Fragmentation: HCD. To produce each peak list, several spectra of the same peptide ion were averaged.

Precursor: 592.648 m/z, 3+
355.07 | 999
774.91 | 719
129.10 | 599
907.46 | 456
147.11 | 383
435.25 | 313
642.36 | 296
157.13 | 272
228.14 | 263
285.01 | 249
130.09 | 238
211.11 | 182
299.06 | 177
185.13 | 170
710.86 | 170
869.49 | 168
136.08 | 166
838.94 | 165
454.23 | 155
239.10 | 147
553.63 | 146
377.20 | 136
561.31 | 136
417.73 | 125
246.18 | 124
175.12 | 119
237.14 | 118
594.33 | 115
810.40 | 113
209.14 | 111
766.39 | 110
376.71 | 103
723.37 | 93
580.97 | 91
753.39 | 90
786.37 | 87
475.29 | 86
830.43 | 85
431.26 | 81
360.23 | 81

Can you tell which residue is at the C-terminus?
Lysine [K].

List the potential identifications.
1. VQKERLDPSEYANVK (99%)

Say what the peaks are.
y1-H2O = 129.10, y1-NH3 = 130.09, immonium Y = 136.08, y1 = 147.11, b2-NH3 = 211.11, b2 = 228.14, y2 = 246.18, y3 = 360.23, y4 = 431.26, b7^2 = 435.25, y8^2 = 454.23, y5 = 594.33, y12^2 = 710.86, y6 = 723.37, y13-NH3^2 = 766.39, y13^2 = 774.91, y7 = 810.40, y14-NH3^2 = 830.43, y14^2 = 838.94, b7 = 869.49, y8 = 907.46

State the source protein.
Aspartate carbamoyltransferase catalytic subunit (pyrB, P0A786), residues 231 to 245.

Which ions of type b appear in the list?
b2 and b7.

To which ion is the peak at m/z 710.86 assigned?
mz=710.86; ion=y12^2; description=the last 12 residues (ERLDPSEYANVK), charge 2+